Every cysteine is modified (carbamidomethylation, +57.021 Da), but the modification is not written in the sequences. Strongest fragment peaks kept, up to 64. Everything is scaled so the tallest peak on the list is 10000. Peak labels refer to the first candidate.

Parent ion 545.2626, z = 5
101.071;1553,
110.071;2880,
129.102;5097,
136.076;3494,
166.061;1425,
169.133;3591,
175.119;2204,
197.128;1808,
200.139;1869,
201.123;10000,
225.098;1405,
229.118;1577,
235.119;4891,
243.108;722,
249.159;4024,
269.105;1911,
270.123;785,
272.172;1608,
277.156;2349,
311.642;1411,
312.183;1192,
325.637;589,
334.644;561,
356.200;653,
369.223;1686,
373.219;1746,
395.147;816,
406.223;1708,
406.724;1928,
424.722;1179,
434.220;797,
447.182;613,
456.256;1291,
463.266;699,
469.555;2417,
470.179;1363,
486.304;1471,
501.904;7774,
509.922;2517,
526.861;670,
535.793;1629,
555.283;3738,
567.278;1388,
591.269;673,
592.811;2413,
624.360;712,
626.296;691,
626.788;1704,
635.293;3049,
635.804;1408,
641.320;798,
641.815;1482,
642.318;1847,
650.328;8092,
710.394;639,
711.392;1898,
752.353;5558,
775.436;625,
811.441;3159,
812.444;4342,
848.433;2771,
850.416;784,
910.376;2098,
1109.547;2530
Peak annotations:
ion	m/z
y1+	175.119
y2+	272.172
y3+	369.223
y4+	456.256
y10+	1109.547
y10++	555.283
y11++	635.293
y12+++	469.555
y13++	752.353
y13+++	501.904
y15++	850.416
y15+++	567.278
b2+	269.105
b4+	470.179
b6++	334.644
b8+	910.376
y11-H2O++	626.296
y11-NH3++	626.788
b6-H2O++	325.637
b8-NH3++	447.182
PHC internal	395.147
PVPHC internal	591.269
Q immonium	101.071
H immonium	110.071
Leading candidate: MHNSPTQNLPVPHCPPHNAHSPPR
Match probability: 99%
Not ruled out: -
Modified residues: only the fixed ones; Elemental formula: C116H176N40O33S2; Precursor error: +0.0 ppm; Intensity explained: 35%; Cleavages seen: 13 of 23; Source protein: Speriolin (SPATC1, Q76KD6); Position in protein: 368-391; Organism: Homo sapiens; Precursor neutral mass: 2721.277 Da; Residues the ladder does not order: M1-H2, N3-S4, P5-T6, Q7-N8, P10-V11, P15-H20
Likely also present: YLTSHLTPR/2 at m/z 544.30, with b2+ 277.156, y3+ 373.219, y4+ 486.304, y6+ 710.394, y7+ 811.441

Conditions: The analysed material came from Homo sapiens. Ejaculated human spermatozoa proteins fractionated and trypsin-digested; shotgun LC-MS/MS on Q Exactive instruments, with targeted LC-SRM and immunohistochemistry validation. Sample conditions: material: ejaculated spermatozoa. Cleaved with trypsin. Acquired with HCD fragmentation.